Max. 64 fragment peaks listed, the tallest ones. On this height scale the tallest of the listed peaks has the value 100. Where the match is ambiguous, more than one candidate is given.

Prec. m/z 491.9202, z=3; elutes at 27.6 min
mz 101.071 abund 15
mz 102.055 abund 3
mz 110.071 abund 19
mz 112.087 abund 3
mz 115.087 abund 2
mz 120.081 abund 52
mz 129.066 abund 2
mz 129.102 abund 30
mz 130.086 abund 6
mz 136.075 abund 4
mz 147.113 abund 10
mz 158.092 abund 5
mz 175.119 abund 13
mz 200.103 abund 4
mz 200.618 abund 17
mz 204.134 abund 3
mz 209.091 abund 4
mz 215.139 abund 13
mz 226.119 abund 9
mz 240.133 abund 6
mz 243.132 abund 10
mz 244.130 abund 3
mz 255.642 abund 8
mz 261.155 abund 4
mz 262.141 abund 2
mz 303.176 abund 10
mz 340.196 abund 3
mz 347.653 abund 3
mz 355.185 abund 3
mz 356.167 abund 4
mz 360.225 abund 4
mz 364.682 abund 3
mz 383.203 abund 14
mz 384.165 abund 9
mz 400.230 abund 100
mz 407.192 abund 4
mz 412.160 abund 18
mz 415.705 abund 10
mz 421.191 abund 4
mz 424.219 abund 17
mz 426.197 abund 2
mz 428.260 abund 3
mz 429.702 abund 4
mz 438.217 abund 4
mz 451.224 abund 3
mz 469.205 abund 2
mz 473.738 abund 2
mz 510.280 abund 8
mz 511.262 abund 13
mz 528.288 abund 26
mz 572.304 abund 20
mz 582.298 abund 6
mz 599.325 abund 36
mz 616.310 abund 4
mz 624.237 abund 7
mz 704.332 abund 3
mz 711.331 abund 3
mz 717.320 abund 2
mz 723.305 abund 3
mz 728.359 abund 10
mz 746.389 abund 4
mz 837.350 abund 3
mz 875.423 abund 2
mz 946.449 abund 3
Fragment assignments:
ion	m/z
y1	175.12
y3	303.18
y4	400.23
y4++	200.62
y5	528.29
y6	599.33
y7	746.39
y11++	616.31
b2	243.13
b6	728.36
b6++	364.68
b7	875.42
b7++	438.22
b8++	473.74
y1-NH3	158.09
y4-NH3	383.20
y5-NH3	511.26
y6-NH3	582.30
b6-NH3	711.33
b6-NH3++	356.17
b7-NH3++	429.70
a2	215.14
internal-GA	129.07
internal-AQ	200.10
internal-QP	226.12
imm(Q)	101.07
imm(E)	102.06
imm(R-NH3)	112.09
imm(F)	120.08
Peptide: IEKENNFAQPGAR
Reliability: 99%
Alternative assignments: none
Molecular formula: C63H100N20O21
Error: +1.1 ppm
Observed mass: 1472.739 Da
Peptide ends: one end was not made by the enzyme
Residues the ladder does not order: I1-E2, K3-N6, G11-A12

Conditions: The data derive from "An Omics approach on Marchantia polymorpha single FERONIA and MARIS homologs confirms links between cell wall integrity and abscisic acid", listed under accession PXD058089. Taxon: Marchantia polymorpha. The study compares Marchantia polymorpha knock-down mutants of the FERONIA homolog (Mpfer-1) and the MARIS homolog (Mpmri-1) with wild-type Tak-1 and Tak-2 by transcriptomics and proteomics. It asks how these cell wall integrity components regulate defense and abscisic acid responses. Enzyme: trypsin. Peptides were fragmented with HCD and the spectra were recorded on Q Exactive Plus.